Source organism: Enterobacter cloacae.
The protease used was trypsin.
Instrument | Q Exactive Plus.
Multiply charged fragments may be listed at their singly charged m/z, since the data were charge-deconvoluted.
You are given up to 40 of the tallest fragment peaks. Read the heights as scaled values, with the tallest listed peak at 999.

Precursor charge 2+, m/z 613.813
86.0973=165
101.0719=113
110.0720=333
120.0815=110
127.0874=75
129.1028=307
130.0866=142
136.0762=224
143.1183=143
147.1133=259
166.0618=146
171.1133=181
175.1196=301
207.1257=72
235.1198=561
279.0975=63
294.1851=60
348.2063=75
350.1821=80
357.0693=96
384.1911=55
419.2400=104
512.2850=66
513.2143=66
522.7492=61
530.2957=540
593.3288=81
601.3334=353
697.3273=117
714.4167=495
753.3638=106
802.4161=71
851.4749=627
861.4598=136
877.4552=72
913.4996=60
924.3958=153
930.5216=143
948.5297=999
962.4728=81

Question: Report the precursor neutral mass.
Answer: 1225.611 Da, calculated as (m/z − 1.00728) × 2.

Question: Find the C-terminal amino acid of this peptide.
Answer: Lysine, i.e. K.

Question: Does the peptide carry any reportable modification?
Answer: No, none.

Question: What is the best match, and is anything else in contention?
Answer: YDPHLAPGTQK
Match probability: 99%

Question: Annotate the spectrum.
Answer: 86.10 [Imm-L/I] | 101.07 [Imm-Q] | 110.07 [Imm-H] | 129.10 [y1-H2O] | 130.09 [y1-NH3] | 136.08 [Imm-Y] | 147.11 [y1] | 207.13 [int(PH-CO)] | 235.12 [int(PH)] | 279.10 [b2] | 348.21 [int(PHL)] | 384.19 [int(PGTQ)] | 419.24 [int(PHLA)] | 512.29 [y5-H2O] | 513.21 [b4] | 530.30 [y5] | 601.33 [y6] | 697.33 [b6] | 714.42 [y7] | 851.47 [y8] | 930.52 [y9-H2O] | 948.53 [y9]

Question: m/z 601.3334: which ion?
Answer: That's y6 at m/z 601.3334, in other words the last 6 residues (APGTQK), charge 1+.

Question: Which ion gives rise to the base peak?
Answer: The ion at m/z 948.5297 is y9, corresponding to the last 9 residues (PHLAPGTQK), charge 1+.

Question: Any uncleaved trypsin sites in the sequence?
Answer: Missed sites: 0.